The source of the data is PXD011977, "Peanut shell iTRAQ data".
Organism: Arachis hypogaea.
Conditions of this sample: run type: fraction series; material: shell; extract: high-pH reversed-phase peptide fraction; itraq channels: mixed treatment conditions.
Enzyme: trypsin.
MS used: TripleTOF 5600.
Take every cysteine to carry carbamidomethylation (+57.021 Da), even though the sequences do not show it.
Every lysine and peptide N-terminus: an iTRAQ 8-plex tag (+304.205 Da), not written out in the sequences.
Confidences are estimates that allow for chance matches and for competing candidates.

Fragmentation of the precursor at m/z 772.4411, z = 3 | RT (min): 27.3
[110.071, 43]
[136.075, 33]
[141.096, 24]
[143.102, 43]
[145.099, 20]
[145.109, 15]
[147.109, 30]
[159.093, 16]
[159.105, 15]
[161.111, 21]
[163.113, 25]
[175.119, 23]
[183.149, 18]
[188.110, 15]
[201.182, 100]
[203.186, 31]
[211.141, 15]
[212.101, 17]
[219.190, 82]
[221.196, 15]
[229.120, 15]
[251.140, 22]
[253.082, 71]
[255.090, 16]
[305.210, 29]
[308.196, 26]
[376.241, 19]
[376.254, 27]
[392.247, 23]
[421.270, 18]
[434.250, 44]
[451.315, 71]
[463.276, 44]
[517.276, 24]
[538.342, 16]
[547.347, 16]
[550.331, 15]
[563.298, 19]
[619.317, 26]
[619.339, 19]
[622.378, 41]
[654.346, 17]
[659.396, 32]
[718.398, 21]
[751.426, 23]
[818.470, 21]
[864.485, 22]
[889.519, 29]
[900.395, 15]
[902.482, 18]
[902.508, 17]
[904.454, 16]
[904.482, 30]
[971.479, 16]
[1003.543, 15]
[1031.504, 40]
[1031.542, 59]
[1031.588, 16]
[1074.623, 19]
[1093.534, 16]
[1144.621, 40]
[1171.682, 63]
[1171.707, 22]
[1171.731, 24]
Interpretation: SAPVNEEIPPLLEGGGK (near certain)
Theoretical neutral mass: 2314.2994 Da; Explained intensity: 25%
Ions assigned: 305.210 whole tag; 308.196 IPP internal; 392.247 b1+; 451.315 y1+; 463.276 b2+; 547.347 y3-H2O+; 622.378 y4+; 659.396 b4+; 751.426 y5+; 902.482 b6+; 1031.542 b7+; 1144.621 b8+; 1171.707 y9+